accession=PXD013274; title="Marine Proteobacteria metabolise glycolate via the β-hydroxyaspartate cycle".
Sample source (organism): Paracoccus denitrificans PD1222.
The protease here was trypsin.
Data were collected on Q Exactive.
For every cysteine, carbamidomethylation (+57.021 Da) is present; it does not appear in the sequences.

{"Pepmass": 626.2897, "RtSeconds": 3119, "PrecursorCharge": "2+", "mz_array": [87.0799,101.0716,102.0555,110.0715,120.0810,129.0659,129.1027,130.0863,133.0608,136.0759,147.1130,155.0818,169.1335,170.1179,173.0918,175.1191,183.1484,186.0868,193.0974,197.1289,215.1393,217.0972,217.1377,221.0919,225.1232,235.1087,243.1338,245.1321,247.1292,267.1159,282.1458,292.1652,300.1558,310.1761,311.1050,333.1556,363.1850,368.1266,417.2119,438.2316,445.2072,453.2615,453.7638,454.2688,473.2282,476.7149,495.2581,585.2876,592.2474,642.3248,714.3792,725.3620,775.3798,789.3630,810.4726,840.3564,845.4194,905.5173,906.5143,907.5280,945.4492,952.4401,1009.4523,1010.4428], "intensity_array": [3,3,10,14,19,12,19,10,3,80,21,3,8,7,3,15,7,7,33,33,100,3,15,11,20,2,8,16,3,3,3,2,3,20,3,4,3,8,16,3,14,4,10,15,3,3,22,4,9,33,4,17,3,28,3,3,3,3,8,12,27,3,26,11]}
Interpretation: EIGYM[+15.9949]FGQYK
Posterior probability: 99%
Modifications: oxidation on M5; Mass error: +0.5 ppm; Share of listed intensity explained: 69%; Bond coverage: 8 of 9; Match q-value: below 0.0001; Residues the ladder does not order: E1-I2
Assignments: 215.1393 is a2+; 136.0759 is imm(Y); 642.3248 is y5+; 193.0974 is internal GY-CO; 789.3630 is y6+; 945.4492 is y8-CH4SO+; 1009.4523 is y8+; 495.2581 is y4+; 147.1130 is y1+; 310.1761 is y2+; 225.1232 is b2-H2O+; 129.1027 is y1-H2O+; 120.0810 is imm(F); 725.3620 is y6-CH4SO+; 445.2072 is b4-H2O+; 221.0919 is internal GY; 130.0863 is y1-NH3+; 102.0555 is a1+; 592.2474 is b5-H2O+; 368.1266 is internal GYM[+15.9949]; 243.1338 is b2+; 186.0868 is internal GQ; 333.1556 is internal FGQ; 311.1050 is internal YM[+15.9949]; 101.0716 is imm(Q); 476.7149 is y7++; 282.1458 is b3-H2O+; 438.2316 is y3+; 300.1558 is b3+; 292.1652 is y2-H2O+